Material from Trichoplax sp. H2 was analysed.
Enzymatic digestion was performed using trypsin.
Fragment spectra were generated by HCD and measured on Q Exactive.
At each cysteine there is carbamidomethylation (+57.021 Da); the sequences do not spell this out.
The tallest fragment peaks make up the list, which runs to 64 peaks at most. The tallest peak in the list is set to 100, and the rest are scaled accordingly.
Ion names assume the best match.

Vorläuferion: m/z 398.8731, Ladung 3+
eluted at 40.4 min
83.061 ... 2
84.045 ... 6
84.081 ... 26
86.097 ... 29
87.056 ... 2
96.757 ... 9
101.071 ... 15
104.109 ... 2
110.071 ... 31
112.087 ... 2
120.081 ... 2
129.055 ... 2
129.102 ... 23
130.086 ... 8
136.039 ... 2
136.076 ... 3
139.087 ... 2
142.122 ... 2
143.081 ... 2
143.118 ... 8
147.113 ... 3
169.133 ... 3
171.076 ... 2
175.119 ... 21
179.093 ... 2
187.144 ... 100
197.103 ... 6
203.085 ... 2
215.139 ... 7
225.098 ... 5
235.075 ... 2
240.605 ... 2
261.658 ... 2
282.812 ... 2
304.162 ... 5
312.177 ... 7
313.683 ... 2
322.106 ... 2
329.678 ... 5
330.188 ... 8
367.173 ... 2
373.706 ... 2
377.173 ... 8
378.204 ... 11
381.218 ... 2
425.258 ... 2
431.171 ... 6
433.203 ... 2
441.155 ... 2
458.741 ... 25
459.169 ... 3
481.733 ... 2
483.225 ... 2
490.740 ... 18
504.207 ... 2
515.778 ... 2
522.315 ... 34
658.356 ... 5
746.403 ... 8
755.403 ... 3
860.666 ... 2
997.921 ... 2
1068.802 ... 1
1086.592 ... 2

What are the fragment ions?
y1 at 175.119, y2 at 312.177, y3 at 425.258, y4 at 522.315, y4 2+ at 261.658, y5 2+ at 330.188, y6 at 746.403, y6 2+ at 373.706, y8 2+ at 490.740, b2 at 215.139, y8-CH4SO 2+ at 458.741, y8-H2O 2+ at 481.733, a2 at 187.144, int(SH-CO) at 197.103, int(SH) at 225.098, int(SM[Oxidation]) at 235.075, int(SM[Oxidation]S) at 322.106, L/I immonium at 86.097, H immonium at 110.071, R-NH3 immonium at 112.087

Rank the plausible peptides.
TLSM[Oxidation]SHPLHR
Assignment confidence: almost certain
Alternatives: none found

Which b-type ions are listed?
b2.

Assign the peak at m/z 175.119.
m/z 175.119: y1, the last residue (R), charge 1+.

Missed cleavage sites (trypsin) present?
The peptide contains none.

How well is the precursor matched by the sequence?
Theory gives m/z 398.8731; the error is then 0.0 ppm.